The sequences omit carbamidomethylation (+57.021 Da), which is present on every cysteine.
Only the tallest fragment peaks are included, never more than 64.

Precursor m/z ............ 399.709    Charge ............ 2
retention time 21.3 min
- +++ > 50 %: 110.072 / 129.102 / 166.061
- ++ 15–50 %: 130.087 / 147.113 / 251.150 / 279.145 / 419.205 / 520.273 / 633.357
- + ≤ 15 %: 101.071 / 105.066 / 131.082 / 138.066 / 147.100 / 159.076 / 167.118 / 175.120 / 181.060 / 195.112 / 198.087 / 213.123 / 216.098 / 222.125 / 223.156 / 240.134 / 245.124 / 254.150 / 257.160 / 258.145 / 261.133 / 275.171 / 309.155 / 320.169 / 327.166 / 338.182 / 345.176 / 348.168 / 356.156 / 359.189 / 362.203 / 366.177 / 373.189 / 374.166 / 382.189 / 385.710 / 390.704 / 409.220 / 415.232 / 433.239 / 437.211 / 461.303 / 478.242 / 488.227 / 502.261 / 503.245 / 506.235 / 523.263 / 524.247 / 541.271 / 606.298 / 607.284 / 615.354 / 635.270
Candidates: {"HLSEGQK": "80%", "none of these": "20%"}
Fragment ions:
mz,ion
110.072,imm. H
129.102,y1-H2O
130.087,y1-NH3
147.113,y1
251.150,b2
506.235,b5-H2O
390.704,prec-H2O++
258.145,y2-NH3
223.156,a2
101.071,imm. Q
257.160,y2-H2O
524.247,b5
275.171,y2
338.182,b3
320.169,b3-H2O

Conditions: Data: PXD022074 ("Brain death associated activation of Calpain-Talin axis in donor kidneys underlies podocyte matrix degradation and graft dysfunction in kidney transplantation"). The biological source of the sample is Homo sapiens. Sample details: run type: fraction series; material: kidney cortex biopsy, pooled; fraction: gel slice 22. Digested with trypsin. Instrument: Q Exactive HF.